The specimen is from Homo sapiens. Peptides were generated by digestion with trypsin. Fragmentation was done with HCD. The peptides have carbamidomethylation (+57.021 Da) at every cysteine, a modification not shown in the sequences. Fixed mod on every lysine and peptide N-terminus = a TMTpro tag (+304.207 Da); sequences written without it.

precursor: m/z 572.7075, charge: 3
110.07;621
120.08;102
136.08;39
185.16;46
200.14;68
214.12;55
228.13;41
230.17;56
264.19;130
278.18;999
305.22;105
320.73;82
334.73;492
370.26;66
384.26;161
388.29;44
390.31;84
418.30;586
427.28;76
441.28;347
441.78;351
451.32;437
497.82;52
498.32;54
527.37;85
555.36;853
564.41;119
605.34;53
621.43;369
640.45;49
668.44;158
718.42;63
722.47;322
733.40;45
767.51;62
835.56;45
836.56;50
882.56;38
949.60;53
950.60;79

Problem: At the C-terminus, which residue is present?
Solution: K = lysine.

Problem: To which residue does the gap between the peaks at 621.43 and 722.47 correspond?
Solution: That is a gap of 101.04, so it matches threonine (T) (residue mass 101.05).

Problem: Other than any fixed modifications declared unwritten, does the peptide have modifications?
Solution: No, nothing to report.

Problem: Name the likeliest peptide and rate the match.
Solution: IHLVNLTGLK
Confidence in the match: secure

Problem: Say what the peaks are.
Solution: 278.18 is b2++, 555.36 is b2, 110.07 is imm H, 418.30 is b1, 334.73 is b3++, 451.32 is y1, 621.43 is y3, 441.78 is b5++ 13C, 441.28 is b5++, 722.47 is y4, 384.26 is b4++, 668.44 is b3, 564.41 is y2, 305.22 is tag ion, 527.37 is a2, 390.31 is a1, 200.14 is NL-CO internal, 767.51 is b4, 214.12 is VN internal, 498.32 is b6++ 13C, 949.60 is y6, 497.82 is b6++, 640.45 is a3, 835.56 is y5, 228.13 is NL internal

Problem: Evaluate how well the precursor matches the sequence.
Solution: The m/z should be 572.7058 in theory, so the error is +3.0 ppm.

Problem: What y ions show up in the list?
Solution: y1, y2, y3, y4, y5 and y6.